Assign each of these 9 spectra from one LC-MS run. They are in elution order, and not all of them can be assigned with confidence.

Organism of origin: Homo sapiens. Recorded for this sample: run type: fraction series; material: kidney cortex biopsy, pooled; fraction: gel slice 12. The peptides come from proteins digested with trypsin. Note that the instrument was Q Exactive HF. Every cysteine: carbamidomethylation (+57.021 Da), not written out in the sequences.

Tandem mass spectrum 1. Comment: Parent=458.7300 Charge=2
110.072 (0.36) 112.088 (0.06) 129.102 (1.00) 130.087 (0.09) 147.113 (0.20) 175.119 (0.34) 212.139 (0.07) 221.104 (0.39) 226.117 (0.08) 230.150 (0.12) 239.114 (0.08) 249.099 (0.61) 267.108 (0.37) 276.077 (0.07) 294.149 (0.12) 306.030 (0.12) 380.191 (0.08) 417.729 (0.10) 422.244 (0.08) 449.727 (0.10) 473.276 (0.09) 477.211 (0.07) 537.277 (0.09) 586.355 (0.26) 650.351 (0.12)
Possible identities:
1) EHIDKM(ox)K | 90%
Modified residues: oxidation on M6
Bonds covered: 5 of 6
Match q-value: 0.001
Fragment annotation:
129.102	y1-H2O
249.099	b2-H2O
267.108	b2
110.072	immonium H
586.355	y5-CH4SO
147.113	y1
230.150	y2-CH4SO
650.351	y5
294.149	y2
449.727	parent-H2O++
130.087	y1-NH3
473.276	y4-CH4SO
537.277	y4
239.114	a2
422.244	y3
380.191	b3
477.211	b4-H2O

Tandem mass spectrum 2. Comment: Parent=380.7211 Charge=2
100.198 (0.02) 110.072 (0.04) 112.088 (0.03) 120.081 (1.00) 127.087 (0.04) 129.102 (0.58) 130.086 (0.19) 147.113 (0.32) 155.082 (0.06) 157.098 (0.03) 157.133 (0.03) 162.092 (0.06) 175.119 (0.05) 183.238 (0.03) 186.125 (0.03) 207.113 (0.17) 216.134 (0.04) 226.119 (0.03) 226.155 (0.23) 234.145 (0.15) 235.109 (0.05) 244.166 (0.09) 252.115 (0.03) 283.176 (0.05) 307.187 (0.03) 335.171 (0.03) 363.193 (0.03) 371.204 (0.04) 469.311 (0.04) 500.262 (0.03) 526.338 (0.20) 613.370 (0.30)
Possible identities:
1) FSGPKPK | 85%
2) anything else | 15%
Modified residues: none
Bonds covered: 5 of 6
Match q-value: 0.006
Fragment annotation:
120.081	immonium F
129.102	y1-H2O
147.113	y1
613.370	y6
226.155	y2-H2O
526.338	y5
130.086	y1-NH3
207.113	a2
244.166	y2
155.082	internal-GP
235.109	b2
283.176	internal-GPK
127.087	internal-GP-CO
469.311	y4
307.187	y6++

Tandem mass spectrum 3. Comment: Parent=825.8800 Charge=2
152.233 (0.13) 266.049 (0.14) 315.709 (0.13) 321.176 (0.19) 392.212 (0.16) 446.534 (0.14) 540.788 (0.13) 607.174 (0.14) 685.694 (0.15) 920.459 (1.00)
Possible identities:
1) TNGDSQQPSSSGLASSK | 60%
2) anything else | 40%
Fragment annotation:
920.459	y10
321.176	y3
392.212	y4

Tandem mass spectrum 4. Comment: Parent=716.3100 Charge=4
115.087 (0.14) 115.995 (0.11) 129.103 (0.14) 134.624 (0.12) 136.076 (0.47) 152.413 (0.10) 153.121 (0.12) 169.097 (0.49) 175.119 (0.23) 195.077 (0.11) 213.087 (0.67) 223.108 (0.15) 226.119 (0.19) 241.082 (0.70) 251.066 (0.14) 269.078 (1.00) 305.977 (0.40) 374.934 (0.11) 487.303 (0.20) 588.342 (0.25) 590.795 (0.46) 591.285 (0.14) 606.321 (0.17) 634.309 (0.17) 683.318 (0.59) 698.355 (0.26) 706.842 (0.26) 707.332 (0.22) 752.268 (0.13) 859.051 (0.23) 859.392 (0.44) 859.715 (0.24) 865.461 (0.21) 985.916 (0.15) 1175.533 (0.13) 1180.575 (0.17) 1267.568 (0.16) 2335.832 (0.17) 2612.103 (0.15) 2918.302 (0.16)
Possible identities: unidentified

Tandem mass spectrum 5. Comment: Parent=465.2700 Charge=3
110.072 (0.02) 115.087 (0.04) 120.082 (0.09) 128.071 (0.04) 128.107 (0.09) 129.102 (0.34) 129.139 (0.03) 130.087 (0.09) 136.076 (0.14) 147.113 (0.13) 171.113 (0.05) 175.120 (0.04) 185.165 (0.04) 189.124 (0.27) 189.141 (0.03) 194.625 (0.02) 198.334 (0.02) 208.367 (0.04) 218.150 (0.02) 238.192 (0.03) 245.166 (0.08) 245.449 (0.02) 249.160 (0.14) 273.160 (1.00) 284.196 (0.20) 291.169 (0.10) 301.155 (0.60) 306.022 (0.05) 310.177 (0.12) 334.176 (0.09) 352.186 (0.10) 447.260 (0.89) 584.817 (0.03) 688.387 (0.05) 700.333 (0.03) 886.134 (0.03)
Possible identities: unknown

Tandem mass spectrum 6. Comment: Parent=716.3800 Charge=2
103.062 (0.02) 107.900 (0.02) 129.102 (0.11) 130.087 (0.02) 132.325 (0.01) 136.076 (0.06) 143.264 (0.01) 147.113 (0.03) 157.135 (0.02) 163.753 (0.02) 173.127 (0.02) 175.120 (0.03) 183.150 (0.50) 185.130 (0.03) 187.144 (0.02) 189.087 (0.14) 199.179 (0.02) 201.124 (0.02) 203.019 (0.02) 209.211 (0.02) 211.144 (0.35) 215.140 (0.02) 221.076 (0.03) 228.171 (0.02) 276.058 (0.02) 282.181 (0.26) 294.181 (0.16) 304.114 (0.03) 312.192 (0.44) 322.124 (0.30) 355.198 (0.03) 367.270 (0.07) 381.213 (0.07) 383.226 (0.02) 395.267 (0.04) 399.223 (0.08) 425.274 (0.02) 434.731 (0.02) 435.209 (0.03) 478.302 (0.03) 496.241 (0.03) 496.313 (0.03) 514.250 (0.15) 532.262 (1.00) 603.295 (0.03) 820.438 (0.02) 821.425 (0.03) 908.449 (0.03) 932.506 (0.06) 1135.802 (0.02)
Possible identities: no confident match

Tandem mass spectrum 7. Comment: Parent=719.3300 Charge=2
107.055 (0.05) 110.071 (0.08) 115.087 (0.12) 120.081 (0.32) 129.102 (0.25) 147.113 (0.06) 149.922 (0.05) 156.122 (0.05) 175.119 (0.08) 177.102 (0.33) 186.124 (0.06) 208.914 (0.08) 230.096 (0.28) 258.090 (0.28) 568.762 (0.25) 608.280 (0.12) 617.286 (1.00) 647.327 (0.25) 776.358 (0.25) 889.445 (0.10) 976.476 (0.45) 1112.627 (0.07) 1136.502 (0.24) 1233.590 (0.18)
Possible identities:
1) GFPCSLEHTFSR | 99%
Modified residues: only the fixed ones
Bonds covered: 7 of 11
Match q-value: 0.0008
Fragment annotation:
617.286	y10++
976.476	y8
177.102	a2
120.081	immonium F
230.096	internal-PC-CO
258.090	internal-PC
647.327	y5
776.358	y6
568.762	y9++
1136.502	y9
1233.590	y10
608.280	y10-H2O++
889.445	y7
110.071	immonium H
175.119	y1

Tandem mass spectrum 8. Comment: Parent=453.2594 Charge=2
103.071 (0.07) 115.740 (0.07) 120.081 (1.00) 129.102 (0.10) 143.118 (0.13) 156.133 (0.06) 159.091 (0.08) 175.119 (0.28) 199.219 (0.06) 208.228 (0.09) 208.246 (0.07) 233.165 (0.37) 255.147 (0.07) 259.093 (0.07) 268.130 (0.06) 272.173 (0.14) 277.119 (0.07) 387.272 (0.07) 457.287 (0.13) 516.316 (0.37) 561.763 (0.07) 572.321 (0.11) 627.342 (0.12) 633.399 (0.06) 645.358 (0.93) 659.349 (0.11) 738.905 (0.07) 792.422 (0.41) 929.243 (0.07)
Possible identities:
1) LFEELVR | 95%
Modified residues: none
Bonds covered: 5 of 6
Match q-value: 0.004
Fragment annotation:
120.081	immonium F
645.358	y5
792.422	y6
233.165	a2
516.316	y4
175.119	y1
627.342	y5-H2O
259.093	internal-EE
387.272	y3
277.119	internal-FE

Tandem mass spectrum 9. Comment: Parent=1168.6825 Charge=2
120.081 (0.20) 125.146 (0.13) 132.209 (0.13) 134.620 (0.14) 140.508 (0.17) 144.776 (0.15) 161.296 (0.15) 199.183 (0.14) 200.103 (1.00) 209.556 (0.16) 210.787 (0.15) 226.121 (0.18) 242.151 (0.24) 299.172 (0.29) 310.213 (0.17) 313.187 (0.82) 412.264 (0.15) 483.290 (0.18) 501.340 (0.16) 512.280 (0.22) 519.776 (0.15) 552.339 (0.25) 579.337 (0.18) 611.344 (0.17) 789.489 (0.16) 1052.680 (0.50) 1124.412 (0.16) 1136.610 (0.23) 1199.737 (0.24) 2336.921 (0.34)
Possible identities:
1) AQIQAVIDANIFPVLIEILQK | 90%
Modified residues: none
Bonds covered: 7 of 20
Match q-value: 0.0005
Fragment annotation:
200.103	b2
313.187	b3
1052.680	y9
299.172	internal-QAV
552.339	internal-PVLIE
242.151	internal-QI
1199.737	y10
512.280	b5
120.081	immonium F
611.344	b6
310.213	internal-PVL
501.340	y4